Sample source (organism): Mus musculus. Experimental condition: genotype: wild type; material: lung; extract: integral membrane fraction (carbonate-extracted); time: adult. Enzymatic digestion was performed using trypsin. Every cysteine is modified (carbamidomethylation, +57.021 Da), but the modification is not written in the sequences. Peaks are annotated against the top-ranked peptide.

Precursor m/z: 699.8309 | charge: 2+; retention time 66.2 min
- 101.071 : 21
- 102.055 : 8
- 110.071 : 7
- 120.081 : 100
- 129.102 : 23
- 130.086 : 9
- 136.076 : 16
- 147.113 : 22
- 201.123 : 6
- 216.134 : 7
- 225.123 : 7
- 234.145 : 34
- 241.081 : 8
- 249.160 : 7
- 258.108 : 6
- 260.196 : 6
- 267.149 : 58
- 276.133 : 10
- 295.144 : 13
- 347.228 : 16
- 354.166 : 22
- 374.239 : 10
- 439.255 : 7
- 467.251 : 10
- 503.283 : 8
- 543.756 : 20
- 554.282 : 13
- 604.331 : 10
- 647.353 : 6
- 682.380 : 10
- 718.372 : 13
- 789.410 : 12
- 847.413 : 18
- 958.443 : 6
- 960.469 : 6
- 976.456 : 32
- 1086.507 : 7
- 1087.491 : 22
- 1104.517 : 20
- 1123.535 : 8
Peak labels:
imm(Q) 101.071
imm(E) 102.055
imm(F) 120.081
y1-H2O 129.102
y1-NH3 130.086
y1 147.113
internal-QE 258.108
y2 260.196
a2 267.149
internal-FQ 276.133
b2 295.144
y3 374.239
y4 503.283
y9-H2O++ 543.756
y5 604.331
y6 718.372
y7 847.413
y8-H2O 958.443
y8 976.456
y9-H2O 1086.507
y9-NH3 1087.491
y9 1104.517
ID: FFQEENTENLK
ID confidence: secure
Elemental formula: C62H91N15O22
Monoisotopic mass: 1397.6463 Da
Error: +0.7 ppm
Intensity explained: 69%
Source protein: 26S proteasome non-ATPase regulatory subunit 12 (Psmd12, Q9D8W5)
Position in protein: 213-223
Protein's organism: Mus musculus
Neutral mass: 1397.647 Da